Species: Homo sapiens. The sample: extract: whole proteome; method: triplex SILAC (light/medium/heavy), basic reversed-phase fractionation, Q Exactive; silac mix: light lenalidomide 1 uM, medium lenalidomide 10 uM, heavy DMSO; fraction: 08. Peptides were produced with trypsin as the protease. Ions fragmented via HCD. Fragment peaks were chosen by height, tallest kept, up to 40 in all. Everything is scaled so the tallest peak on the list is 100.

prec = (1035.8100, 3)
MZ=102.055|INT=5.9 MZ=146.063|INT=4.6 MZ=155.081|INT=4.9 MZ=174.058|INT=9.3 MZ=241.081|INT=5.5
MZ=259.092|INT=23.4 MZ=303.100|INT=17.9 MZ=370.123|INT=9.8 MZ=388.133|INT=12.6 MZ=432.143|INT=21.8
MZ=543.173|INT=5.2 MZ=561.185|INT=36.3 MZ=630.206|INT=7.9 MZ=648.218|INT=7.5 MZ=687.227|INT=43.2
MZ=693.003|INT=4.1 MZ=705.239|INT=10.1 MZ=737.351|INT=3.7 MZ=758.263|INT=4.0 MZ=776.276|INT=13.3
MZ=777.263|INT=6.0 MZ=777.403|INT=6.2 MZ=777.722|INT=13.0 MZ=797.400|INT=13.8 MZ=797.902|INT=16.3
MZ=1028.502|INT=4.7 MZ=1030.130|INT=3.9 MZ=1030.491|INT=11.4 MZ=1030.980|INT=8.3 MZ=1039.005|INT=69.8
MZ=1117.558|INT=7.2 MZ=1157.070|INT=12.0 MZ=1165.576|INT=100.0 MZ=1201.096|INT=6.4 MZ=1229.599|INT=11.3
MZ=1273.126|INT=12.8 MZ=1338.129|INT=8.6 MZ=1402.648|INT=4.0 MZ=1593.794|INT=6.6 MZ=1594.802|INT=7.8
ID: [Acetyl]-MEEESGAPGVPSGNGAPGPKGEGERPAQNEK
Posterior probability: 90%
Other contenders: -
Chemical formula: C127H201N39O50S
Calculated monoisotopic mass: 3104.4105 Da
Error: -0.8 ppm
Explained intensity: 89%
Cleavages seen: 10 of 30
Taxon: Homo sapiens
Measured neutral mass: 3104.408 Da
What each peak is: 102.055 (E immonium), 146.063 (a1), 155.081 (internal PG), 174.058 (b1), 241.081 (internal EE-H2O), 259.092 (internal EE), 303.100 (b2), 370.123 (internal EEE-H2O), 388.133 (internal EEE), 432.143 (b3), 543.173 (b4-H2O), 561.185 (b4), 630.206 (b5-H2O), 648.218 (b5), 687.227 (b6-H2O), 705.239 (b6), 758.263 (b7-H2O), 776.276 (b7), 797.400 (y15²⁺), 797.902 (y15²⁺ iso1), 1028.502 (y9), 1030.130 (p-NH3³⁺), 1030.491 (y21-NH3²⁺), 1039.005 (y21²⁺), 1157.070 (y24-NH3²⁺), 1165.576 (y24²⁺), 1201.096 (y25²⁺), 1229.599 (y26²⁺), 1273.126 (y27²⁺), 1593.794 (y15), 1594.802 (y15 iso1)